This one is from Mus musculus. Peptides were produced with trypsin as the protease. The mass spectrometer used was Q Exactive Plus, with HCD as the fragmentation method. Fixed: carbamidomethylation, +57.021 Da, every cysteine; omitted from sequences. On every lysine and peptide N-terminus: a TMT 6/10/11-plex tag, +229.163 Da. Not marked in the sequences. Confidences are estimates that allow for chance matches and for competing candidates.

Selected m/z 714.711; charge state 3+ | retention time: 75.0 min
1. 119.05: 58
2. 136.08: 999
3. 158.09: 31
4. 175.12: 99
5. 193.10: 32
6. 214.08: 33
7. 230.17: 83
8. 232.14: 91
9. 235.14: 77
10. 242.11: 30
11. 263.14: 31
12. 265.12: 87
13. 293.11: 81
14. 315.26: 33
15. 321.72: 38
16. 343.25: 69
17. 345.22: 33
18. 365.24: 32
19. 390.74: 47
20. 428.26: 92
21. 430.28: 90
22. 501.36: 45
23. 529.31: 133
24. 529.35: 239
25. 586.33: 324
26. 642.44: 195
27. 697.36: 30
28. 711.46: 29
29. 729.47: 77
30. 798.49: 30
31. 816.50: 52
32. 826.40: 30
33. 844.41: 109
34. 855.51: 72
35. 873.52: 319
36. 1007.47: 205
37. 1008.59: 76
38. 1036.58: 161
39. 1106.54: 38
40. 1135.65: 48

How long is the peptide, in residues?
18 residues in total.

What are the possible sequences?
LSVLSSGYVYEEGPSLGR
How sure: firm
Other candidates: none close

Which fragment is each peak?
Y immonium	136.08
y1-17	158.09
y1	175.12
intact tag	230.17
y2	232.14
internal YV-28	235.14
internal GPS	242.11
internal YV	263.14
internal YE-28	265.12
internal YE	293.11
a1	315.26
b1	343.25
y3	345.22
b2	430.28
a3	501.36
y5	529.31
b3	529.35
y6	586.33
b4	642.44
y7-18	697.36
b5-18	711.46
b5	729.47
b6-18	798.49
b6	816.50
y8-18	826.40
y8	844.41
b7-18	855.51
b7	873.52
y9	1007.47
a8	1008.59
b8	1036.58
y10	1106.54
b9	1135.65

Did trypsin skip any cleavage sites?
None were missed.

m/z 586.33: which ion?
Ion y6 is the peak at m/z 586.33: the last 6 residues (GPSLGR), charge 1+.